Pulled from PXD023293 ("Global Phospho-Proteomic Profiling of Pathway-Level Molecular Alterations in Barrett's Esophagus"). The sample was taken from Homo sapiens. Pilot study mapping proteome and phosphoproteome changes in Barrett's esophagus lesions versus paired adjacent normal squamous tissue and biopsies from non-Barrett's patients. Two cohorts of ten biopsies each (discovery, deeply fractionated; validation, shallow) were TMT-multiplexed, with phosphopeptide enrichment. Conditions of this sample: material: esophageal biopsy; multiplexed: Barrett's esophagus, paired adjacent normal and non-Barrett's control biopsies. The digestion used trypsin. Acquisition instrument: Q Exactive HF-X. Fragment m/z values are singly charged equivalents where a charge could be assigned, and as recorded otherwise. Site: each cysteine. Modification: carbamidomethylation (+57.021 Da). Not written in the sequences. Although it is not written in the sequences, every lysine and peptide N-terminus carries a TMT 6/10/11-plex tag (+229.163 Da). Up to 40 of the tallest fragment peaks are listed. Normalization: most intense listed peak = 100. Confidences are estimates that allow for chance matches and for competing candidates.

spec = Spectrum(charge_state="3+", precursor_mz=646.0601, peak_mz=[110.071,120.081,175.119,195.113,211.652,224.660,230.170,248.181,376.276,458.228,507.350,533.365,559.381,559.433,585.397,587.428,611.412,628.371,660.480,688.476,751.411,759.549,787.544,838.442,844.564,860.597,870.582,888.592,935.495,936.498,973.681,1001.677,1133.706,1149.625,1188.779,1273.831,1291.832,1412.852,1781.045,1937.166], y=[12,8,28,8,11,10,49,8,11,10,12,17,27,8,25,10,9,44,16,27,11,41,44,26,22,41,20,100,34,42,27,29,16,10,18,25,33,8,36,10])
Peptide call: KTVTIPSGSTLAFR
Confidence: confident, 99%
Monoisotopic mass: 1935.1559 Da
Precursor mass error: +1.3 ppm
Matched intensity: 57%
Cleavages seen: 8 of 13
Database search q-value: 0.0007
Order taken from the database: G8-F13
Assignments:
888.592	b4
230.170	tag ion
787.544	b3
860.597	a4
759.549	a3
935.495	y9
1001.677	b5
175.119	y1
688.476	b2
973.681	a5
838.442	y8
870.582	b4-H2O
660.480	a2
751.411	y7
1149.625	y11
587.428	b1
1412.852	b10-H2O
120.081	Imm-F
559.433	a1